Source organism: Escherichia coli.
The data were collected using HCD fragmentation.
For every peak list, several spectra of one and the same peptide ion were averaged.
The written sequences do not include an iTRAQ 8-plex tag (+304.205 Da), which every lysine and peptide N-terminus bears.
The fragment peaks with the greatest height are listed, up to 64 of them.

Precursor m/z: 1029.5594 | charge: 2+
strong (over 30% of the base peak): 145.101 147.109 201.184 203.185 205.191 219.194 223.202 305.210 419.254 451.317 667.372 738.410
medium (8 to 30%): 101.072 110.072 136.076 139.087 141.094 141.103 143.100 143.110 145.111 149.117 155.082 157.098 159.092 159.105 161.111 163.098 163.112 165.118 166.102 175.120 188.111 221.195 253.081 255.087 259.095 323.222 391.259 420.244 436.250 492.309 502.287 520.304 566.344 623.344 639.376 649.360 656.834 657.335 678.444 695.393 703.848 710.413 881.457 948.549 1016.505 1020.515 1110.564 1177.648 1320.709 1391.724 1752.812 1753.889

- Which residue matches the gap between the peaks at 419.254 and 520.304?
  The residue matching the gap of 101.050 is threonine (T), residue mass 101.048.

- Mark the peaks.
  y1 451.317, y2 566.344, y3 695.393, y4 881.457, y6 1110.564, y8 1320.709, y9 1391.724, b1 419.254, b2 520.304, b3 667.372, b4 738.410, b6 948.549, b8 1177.648, b2-18 502.287, b3-18 649.360, a1 391.259, a2 492.309, a3 639.376, a4 710.413, immonium Q 101.072, immonium W 159.092, intact tag 305.210

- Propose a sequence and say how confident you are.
  NTFAPLTQWEDK (very strong)

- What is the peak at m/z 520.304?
  At m/z 520.304 the ion is b2, which denotes the first 2 residues (NT), charge 1+.